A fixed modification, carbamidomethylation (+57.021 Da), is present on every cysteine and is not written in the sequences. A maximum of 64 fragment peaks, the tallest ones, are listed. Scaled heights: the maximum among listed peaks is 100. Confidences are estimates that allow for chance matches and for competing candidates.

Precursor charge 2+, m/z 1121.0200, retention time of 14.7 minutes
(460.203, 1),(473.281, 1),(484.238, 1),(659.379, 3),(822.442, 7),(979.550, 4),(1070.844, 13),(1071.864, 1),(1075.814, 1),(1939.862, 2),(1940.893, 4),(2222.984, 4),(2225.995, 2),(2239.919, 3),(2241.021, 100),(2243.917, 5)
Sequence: TEASANASSEDEAGVYSVNAIR
Probability: 60%
Interpreted peaks: y4 at 473.281 | y6 at 659.379 | y7 at 822.442 | b5 at 460.203 | prec at 2241.021

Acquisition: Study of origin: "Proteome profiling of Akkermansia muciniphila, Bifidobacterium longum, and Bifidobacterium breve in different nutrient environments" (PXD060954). The biological source of the sample is Akkermansia muciniphila ATCC BAA-835. Sample conditions: strain: ATCC BAA-835; treatment: monoculture; medium: BHI base medium; material: cell pellet; time: 24 h. The enzyme used for digestion was trypsin. Spectra from timsTOF Pro.